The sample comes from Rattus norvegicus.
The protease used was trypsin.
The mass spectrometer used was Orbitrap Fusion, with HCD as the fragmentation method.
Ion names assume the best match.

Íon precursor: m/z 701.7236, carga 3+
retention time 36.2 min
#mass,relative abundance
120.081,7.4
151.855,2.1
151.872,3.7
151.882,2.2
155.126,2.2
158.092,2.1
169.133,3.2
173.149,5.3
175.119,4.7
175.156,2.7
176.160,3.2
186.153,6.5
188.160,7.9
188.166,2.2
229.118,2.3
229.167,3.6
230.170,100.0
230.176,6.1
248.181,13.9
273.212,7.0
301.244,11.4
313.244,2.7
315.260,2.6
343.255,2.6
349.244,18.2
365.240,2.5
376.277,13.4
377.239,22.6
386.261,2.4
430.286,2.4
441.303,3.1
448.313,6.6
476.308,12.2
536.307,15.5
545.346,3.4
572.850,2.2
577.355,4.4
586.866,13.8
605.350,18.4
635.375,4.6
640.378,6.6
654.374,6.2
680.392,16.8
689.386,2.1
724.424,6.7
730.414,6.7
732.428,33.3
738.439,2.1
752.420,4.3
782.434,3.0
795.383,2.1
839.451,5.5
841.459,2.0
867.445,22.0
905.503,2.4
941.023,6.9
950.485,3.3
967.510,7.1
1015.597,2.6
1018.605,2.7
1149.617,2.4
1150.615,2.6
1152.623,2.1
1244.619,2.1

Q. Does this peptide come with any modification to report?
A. Yes, list a TMT 6/10/11-plex tag on the N-terminus, oxidation on M6, a TMT 6/10/11-plex tag on K7, carbamidomethylation on C10 and a TMT 6/10/11-plex tag on K11.

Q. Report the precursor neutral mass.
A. Neutral mass: 2102.149 Da; formula: (m/z − 1.00728) × 3.

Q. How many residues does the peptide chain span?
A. 11 residues long.

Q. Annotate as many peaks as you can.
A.
376.277 y1
536.307 y2
635.375 y3
732.428 y4
545.346 y5²⁺
377.239 b1
476.308 b2
605.350 b3
752.420 b4
867.445 b5
950.485 b6-CH4SO
349.244 a1
448.313 a2
577.355 a3
724.424 a4
839.451 a5
680.392 precursor-CH4SO³⁺
120.081 imm. F
230.170 intact tag

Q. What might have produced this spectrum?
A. [TMT6plex]-FVEFDM[Oxidation]K[TMT6plex]PVC[Carbamidomethyl]K[TMT6plex], confident